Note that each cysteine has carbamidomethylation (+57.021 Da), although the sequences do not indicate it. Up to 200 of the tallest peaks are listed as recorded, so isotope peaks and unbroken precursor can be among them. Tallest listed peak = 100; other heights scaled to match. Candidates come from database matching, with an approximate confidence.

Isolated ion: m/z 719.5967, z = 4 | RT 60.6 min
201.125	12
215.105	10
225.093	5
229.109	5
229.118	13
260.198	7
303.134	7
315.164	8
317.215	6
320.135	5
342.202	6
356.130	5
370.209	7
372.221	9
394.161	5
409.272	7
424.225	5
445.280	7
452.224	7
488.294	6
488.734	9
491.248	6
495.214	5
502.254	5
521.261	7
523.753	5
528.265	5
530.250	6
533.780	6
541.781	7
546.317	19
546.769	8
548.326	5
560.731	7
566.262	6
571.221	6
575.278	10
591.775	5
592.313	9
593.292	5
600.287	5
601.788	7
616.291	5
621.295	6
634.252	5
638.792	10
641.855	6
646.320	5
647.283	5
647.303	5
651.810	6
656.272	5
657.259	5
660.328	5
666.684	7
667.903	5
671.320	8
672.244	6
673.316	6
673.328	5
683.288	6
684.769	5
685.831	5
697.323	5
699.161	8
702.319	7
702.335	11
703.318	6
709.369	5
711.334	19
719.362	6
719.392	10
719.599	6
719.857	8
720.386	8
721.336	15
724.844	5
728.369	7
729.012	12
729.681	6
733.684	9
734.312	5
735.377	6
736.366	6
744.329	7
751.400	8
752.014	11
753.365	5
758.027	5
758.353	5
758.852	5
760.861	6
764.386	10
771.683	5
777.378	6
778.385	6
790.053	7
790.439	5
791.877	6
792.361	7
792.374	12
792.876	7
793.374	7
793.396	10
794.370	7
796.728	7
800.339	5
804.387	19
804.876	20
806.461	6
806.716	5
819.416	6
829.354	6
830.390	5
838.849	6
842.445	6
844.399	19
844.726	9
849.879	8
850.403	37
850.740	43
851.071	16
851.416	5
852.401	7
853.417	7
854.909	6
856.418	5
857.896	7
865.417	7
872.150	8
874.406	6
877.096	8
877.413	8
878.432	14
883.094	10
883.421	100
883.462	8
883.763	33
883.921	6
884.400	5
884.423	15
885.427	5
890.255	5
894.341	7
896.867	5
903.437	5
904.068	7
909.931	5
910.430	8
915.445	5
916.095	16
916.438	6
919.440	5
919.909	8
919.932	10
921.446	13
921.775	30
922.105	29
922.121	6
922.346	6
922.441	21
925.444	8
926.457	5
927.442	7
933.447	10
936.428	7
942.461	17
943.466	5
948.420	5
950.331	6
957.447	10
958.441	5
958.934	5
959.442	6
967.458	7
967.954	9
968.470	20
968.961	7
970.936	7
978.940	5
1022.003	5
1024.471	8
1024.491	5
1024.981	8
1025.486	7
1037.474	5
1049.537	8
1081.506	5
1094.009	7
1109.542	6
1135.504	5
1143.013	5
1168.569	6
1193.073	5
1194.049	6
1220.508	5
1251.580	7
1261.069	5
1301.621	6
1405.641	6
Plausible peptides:
* LDVYLSHNPAGTSVQNMFHW[+31.9898]TQAVK (probable, 85%)
Calculated monoisotopic mass: 2874.3759 Da
Matched intensity: 31%
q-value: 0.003
From protein: Gastric triacylglycerol lipase (LIPF, P07098)
Measured neutral mass: 2874.358 Da
Residues the ladder does not order: V3-Y4, P9-A10, N16-H19
Peak identities: 883.42 (y15++), 921.78 (y24+++ isotope), 922.11 (y24+++ 2nd isotope), 922.44 (y24+++ 3rd isotope), 804.39 (y13++), 546.32 (y5+), 711.33 (y11++), 942.46 (b8+), 921.45 (y24+++), 229.12 (b2+), 729.01 (y19+++), 201.13 (a2+), 702.34 (y11-H2O++), 883.09 (y23+++), 764.39 (y6+), 638.79 (y10-NH3++), 575.28 (b11-H2O++), 967.95 (y17++ isotope), 877.41 (b23+++), 1024.98 (y18++ isotope), 925.44 (b8-NH3+), 546.77 (b10-H2O++), 910.43 (b24+++), 1024.47 (y18++), 315.16 (internal SVQ), 967.46 (y17++), 445.28 (y4+), 452.22 (internal LSHN), 1025.49 (y18++ 2nd isotope), 1251.58 (b12-NH3+), 317.22 (y3+), 854.91 (y14++), 719.60 (prec++++), 760.86 (y12++), 491.25 (b4+), 883.92 (y15++ isotope), 874.41 (y15-H2O++), 943.47 (b8+ isotope), 1193.07 (y21++), 758.03 (y20+++), 647.30 (y10++), 909.93 (y16-H2O++)

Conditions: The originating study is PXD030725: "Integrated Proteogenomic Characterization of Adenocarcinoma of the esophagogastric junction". The sample comes from Homo sapiens. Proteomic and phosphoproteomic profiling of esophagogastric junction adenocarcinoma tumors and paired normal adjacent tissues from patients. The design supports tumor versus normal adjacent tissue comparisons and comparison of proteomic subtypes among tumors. Recorded for this sample: material: esophagogastric junction tissue. The digestion used trypsin. The mass spectrometer used for acquisition was autoflex.